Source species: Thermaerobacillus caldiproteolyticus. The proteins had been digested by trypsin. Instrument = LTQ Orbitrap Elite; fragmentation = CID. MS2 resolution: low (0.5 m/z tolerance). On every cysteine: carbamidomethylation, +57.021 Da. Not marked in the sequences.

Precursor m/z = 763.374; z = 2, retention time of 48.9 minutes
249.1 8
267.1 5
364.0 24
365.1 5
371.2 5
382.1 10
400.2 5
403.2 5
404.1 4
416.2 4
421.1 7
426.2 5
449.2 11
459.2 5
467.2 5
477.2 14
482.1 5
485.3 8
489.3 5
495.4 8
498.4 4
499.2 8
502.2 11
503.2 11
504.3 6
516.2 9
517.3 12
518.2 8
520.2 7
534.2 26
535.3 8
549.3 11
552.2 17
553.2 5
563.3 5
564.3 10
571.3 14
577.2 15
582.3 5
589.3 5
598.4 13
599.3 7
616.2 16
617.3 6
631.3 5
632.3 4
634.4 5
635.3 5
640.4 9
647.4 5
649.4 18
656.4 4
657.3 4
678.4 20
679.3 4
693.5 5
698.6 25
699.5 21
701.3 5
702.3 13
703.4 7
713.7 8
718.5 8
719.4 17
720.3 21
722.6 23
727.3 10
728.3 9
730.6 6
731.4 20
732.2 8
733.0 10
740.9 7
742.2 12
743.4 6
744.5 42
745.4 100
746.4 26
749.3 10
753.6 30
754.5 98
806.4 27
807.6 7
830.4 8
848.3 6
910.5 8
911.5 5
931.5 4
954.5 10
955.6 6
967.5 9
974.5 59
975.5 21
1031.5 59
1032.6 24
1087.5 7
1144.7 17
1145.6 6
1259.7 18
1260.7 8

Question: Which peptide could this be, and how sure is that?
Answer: EHDLGPAGATGVM[Oxidation]VR 0.99

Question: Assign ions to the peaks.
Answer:
754.5	p-H2O^2
974.5	y10
1031.5	y11
806.4	y8
534.2	b5-H2O
1032.6	y11 13C
975.5	y10 13C
720.3	b7
678.4	y6
731.4	y7-H2O
1259.7	y13
649.4	b6
1144.7	y12
552.2	b5
577.2	y5
477.2	b4-H2O
702.3	b7-H2O
502.2	y4-H2O
749.3	y7
382.1	b3
516.2	y11^2
535.3	b5-H2O 13C
249.1	b2-H2O
1260.7	y13 13C
830.4	b9-H2O
421.1	y3
703.4	b7-H2O 13C
520.2	y4
1087.5	b12-H2O
1145.6	y12 13C
848.3	b9
631.3	b6-H2O
553.2	b5 13C
267.1	b2
467.2	a4
679.3	y6 13C
931.5	b10-H2O

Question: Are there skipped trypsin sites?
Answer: No.

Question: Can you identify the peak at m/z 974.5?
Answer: The ion at m/z 974.5 is y10, corresponding to the last 10 residues (PAGATGVMVR), charge 1+.

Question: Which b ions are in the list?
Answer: b2, b3, b5, b6, b7 and b9.